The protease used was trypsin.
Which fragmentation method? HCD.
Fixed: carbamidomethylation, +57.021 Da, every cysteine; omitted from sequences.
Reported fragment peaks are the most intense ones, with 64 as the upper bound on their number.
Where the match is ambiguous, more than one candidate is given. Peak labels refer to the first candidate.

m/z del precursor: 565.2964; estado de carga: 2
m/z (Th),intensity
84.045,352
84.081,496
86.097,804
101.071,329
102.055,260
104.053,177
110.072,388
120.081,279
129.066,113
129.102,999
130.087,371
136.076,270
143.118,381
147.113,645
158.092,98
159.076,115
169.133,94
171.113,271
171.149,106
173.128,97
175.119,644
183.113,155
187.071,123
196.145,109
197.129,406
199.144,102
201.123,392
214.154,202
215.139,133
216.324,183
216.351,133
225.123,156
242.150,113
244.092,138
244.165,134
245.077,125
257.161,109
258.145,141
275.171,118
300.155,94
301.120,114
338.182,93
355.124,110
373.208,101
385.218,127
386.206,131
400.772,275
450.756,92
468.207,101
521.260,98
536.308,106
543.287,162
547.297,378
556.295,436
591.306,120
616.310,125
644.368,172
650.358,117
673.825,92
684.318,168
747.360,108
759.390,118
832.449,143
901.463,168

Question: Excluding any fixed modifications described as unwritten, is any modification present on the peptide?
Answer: Nope.

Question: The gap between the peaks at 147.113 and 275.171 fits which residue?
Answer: A gap of 128.058 fits glutamine (Q), residue mass 128.059.

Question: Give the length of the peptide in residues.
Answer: Residues: 9.

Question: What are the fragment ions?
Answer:
84.045 immonium E-H2O
84.081 immonium K-NH3
86.097 immonium L/I
101.071 a_1
102.055 immonium E
129.102 y_1-H2O
130.087 y_1-NH3
147.113 y_1
214.154 a_2
225.123 b_2-NH3
242.150 b_2
257.161 y_2-H2O
258.145 y_2-NH3
275.171 y_2
385.218 y_3-H2O
386.206 y_3-NH3
468.207 b_4-H2O
556.295 parent-H2O++
644.368 y_5

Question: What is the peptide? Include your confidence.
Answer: QLEDQLQQK
Confidence: 99%